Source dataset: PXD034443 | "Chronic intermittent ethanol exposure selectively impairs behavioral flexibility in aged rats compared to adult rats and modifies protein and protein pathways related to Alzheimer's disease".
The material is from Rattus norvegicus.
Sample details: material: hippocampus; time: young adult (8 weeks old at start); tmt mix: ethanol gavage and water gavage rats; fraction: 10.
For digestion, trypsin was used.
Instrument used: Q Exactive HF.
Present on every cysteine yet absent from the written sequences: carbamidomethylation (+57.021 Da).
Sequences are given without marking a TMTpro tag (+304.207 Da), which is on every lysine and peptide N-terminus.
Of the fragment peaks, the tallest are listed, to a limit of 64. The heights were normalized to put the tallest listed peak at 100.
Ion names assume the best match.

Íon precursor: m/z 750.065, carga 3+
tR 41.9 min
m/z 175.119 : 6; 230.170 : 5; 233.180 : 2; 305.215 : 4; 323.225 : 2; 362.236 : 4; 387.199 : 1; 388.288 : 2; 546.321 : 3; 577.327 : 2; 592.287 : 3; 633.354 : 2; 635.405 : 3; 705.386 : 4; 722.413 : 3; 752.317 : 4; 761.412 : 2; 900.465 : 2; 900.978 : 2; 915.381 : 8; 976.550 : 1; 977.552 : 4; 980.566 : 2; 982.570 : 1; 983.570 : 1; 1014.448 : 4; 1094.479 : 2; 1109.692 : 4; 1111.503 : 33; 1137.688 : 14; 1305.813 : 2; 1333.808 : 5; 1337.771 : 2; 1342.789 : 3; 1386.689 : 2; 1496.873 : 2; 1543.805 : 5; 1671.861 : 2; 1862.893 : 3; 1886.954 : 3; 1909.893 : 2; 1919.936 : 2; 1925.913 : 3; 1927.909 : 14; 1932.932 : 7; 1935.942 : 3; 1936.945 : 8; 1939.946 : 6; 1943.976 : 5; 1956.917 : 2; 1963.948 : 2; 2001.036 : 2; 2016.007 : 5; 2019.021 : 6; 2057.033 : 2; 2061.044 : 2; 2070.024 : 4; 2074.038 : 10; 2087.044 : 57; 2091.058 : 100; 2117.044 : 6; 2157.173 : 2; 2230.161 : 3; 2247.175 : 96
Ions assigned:
ion	m/z
y(1) +R	175.12
y(5)	592.29
y(6) +C	752.32
y(7) +Y	915.38
y(8) +V	1014.45
y(9) +P	1111.50
y(10) +K	1543.81
y(11) +Q	1671.86
y(13)^2+ +GA	900.47
y(14) +S	1886.95
b(1) +G	362.24
b(4) +SGA	577.33
b(5) +Q	705.39
b(6) +K	1137.69
b(8) +PV	1333.81
b(9) +Y	1496.87
b(12)^2+ +CGS	900.98
y(9)-NH3	1094.48
b(13)-NH3	1943.98
b(14)-NH3	2057.03
a(6)	1109.69
a(8)	1305.81
cleaved tag	305.22
Proposed peptide: GSGAQKPVYCGSCLR, 99%
Formula: C83[13C]14H160N24[15N]4O28S2
Calculated monoisotopic mass: 2247.1749 Da
Cleavages seen: 11 of 14
Measured neutral mass: 2247.173 Da